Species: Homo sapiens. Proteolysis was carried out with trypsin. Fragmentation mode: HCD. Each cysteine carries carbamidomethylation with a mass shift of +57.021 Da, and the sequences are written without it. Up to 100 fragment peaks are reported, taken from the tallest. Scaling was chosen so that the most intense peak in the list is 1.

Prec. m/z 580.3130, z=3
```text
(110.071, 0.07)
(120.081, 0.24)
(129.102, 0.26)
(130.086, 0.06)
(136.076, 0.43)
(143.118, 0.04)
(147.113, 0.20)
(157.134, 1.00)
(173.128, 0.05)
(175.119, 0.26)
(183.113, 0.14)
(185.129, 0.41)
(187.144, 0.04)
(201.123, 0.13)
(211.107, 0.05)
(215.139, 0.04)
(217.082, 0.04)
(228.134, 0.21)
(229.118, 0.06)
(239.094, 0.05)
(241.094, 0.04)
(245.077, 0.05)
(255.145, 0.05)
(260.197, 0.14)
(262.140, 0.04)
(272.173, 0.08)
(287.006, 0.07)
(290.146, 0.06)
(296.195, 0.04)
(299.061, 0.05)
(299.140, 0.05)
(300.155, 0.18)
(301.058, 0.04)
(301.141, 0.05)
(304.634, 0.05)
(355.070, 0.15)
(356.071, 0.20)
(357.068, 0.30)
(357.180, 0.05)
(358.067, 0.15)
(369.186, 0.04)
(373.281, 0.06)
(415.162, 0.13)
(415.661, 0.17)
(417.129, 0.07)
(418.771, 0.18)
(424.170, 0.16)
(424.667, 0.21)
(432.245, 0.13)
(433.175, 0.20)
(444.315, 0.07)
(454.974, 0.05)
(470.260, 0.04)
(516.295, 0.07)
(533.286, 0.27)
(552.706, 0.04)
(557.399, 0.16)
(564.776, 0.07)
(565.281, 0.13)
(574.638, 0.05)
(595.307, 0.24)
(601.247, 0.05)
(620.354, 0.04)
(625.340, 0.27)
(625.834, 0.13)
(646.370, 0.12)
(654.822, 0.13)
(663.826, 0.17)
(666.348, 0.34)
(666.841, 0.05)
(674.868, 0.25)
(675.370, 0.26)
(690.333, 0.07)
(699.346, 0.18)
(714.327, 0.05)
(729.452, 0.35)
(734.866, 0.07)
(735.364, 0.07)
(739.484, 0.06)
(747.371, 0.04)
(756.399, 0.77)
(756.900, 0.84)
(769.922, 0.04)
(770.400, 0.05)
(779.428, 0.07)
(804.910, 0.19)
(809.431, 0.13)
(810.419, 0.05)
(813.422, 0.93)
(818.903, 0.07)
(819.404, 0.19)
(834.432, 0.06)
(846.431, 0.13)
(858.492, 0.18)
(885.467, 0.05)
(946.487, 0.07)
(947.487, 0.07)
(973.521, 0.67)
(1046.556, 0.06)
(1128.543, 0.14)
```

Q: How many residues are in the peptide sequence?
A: A total of 13 residues.

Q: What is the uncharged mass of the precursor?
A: Mass (neutral) 1737.917 Da, computed as (m/z − 1.00728) × 3.

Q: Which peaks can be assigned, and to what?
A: {"imm H": 110.071, "imm F": 120.081, "imm Y": 136.076, "y1": 175.119, "b2-NH3": 211.107, "b2": 228.134, "y2-NH3": 255.145, "y2": 272.173, "y3-NH3": 369.186, "y4": 533.286, "precursor-NH3^3": 574.638, "b9-NH3^2": 595.307, "y9^2": 625.340, "y5": 646.370, "y10-NH3^2": 666.348, "y10^2": 674.868, "y10^2+i": 675.370, "y11^2": 756.399, "y11^2+i": 756.900, "y12-NH3^2": 804.910, "y6": 809.431, "y12^2": 813.422, "y7": 946.487, "y7+i": 947.487}

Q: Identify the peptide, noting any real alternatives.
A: INYVFRHYIFNPR [confident, 99%]